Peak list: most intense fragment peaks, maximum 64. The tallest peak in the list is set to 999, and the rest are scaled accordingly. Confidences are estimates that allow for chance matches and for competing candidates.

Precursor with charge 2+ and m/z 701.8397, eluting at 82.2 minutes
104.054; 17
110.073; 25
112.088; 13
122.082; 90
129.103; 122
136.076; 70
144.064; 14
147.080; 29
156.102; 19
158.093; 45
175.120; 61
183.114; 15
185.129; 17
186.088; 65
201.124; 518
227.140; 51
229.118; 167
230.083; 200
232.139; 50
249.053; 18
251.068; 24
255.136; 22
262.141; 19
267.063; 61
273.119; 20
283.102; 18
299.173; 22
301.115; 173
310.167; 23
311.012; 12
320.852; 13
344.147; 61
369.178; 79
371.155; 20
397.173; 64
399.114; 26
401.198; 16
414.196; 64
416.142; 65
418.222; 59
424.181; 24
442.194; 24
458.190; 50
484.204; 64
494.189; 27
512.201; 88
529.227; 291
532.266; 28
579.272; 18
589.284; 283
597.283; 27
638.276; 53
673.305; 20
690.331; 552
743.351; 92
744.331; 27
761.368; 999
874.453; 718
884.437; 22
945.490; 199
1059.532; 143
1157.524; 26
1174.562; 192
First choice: DIDNALATGNWGR
Estimated probability: 99%
Could also be: none found
PTMs: none; Chemical formula: C59H91N19O21; Calculated monoisotopic mass: 1401.6637 Da; Error: +0.8 ppm; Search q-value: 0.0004; Order not fixed by the main ion series: D1-I2
Peak annotations:
104.054; 17 = unknown
110.073; 25 = unknown
112.088; 13 = imm(R-NH3)
122.082; 90 = unknown
129.103; 122 = unknown
136.076; 70 = unknown
144.064; 14 = unknown
147.080; 29 = unknown
156.102; 19 = unknown
158.093; 45 = y1-NH3
175.120; 61 = y1
183.114; 15 = unknown
185.129; 17 = AL internal
186.088; 65 = NA internal
201.124; 518 = a2
227.140; 51 = unknown
229.118; 167 = b2
230.083; 200 = unknown
232.139; 50 = y2
249.053; 18 = unknown
251.068; 24 = unknown
255.136; 22 = unknown
262.141; 19 = unknown
267.063; 61 = unknown
273.119; 20 = TGN internal
283.102; 18 = unknown
299.173; 22 = NAL internal
301.115; 173 = DNA internal
310.167; 23 = unknown
311.012; 12 = unknown
320.852; 13 = unknown
344.147; 61 = b3
369.178; 79 = unknown
371.155; 20 = unknown
397.173; 64 = unknown
399.114; 26 = unknown
401.198; 16 = y3-NH3
414.196; 64 = IDNA internal
416.142; 65 = unknown
418.222; 59 = y3
424.181; 24 = unknown
442.194; 24 = unknown
458.190; 50 = b4
484.204; 64 = unknown
494.189; 27 = unknown
512.201; 88 = b5-NH3
529.227; 291 = b5
532.266; 28 = y4
579.272; 18 = y11-NH3++
589.284; 283 = y5
597.283; 27 = unknown
638.276; 53 = unknown
673.305; 20 = y6-NH3
690.331; 552 = y6
743.351; 92 = y7-H2O
744.331; 27 = unknown
761.368; 999 = y7
874.453; 718 = y8
884.437; 22 = unknown
945.490; 199 = y9
1059.532; 143 = y10
1157.524; 26 = y11-NH3
1174.562; 192 = y11

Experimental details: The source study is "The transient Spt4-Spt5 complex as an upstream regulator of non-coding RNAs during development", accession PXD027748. Taxonomy: Paramecium tetraurelia. Anti-FLAG M2 agarose immunoprecipitation from whole-cell lysates, glycine or 3xFLAG peptide elution; TCEP reduction, MMTS blocking, trypsin digestion; nanoACQUITY RP-18 nano-LC, 160 min ACN gradient, Q Exactive data-dependent MS/MS. The proteins had been digested by trypsin. Run on Q Exactive.